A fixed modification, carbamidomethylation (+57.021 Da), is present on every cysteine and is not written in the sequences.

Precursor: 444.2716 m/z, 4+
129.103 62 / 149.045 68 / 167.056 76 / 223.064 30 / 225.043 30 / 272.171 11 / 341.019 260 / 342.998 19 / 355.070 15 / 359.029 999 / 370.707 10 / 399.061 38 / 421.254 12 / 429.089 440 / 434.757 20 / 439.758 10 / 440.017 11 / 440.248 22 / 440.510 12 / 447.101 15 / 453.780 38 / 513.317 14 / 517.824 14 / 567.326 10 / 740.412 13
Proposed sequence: [Gln->pyro-Glu]-QRKESKKPPAKLQPR (probable, 90%)
Calculated mass: 1773.0373 Da; Mass error: +11.2 ppm; Cleavages seen: 5 of 14; Source protein: Appetite-regulating hormone (GHRL, Q9UBU3); Protein positions: 37-51; Species: Homo sapiens
Peaks accounted for: y2 at 272.171, b6(2+) at 370.707, b11(3+) at 421.254, b7(2+) at 434.757, precursor-H2O(4+) at 439.758, precursor-NH3(4+) at 440.017, y8(2+) at 453.780, y4 at 513.317, y9(2+) at 517.824, b10(2+) at 567.326, b6 at 740.412

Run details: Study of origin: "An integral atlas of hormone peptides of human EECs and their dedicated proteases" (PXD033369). Species sampled: Homo sapiens. Experimental condition: genotype: wild type. The workflow contained no protease digestion step. What were the spectra measured on? Orbitrap Exploris 480.